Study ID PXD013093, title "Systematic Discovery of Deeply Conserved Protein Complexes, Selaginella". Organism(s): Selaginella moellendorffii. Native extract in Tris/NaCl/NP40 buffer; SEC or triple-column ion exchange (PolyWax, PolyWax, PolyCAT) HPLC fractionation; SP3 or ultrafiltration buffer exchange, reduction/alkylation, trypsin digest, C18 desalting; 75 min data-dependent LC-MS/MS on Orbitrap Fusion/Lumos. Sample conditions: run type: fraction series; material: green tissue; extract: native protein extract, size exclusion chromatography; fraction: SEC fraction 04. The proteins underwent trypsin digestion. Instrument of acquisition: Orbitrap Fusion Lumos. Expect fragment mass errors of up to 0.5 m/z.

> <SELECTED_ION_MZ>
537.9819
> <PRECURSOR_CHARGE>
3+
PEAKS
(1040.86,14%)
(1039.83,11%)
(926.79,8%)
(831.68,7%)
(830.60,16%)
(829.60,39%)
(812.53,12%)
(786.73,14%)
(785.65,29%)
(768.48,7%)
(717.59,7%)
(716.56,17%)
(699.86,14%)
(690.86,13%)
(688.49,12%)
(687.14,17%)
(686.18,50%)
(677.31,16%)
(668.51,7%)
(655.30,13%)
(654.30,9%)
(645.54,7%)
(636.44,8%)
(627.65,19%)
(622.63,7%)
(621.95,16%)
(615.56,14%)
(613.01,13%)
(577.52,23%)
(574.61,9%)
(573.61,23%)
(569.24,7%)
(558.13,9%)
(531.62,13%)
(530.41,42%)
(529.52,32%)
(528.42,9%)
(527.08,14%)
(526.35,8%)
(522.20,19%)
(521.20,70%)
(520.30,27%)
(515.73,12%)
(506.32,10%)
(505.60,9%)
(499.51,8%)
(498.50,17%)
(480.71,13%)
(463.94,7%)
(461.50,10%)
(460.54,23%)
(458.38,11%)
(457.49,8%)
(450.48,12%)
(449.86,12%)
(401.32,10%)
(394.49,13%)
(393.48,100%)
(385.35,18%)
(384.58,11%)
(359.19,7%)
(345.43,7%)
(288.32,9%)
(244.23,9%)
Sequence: TLLETVDPGILTAIR (prob. 90%)
PTMs: none; Chemical formula: C72H126N18O23; Theoretical neutral mass: 1610.9243 Da; Precursor mass error: -0.3 ppm; Explained intensity: 17%; Bonds covered: 7 of 14; Taxon: Selaginella moellendorffii; Precursor neutral mass: 1610.924 Da
Assigned peaks: y2 at 288.32; y4 at 460.54; y5 at 573.61; y13²⁺ at 699.86; b4 at 457.49; b9 at 926.79; b9²⁺ at 463.94; b10 at 1039.83; b12²⁺ at 627.65; y6-H2O at 668.51; a5 at 530.41; y5 isotope at 574.61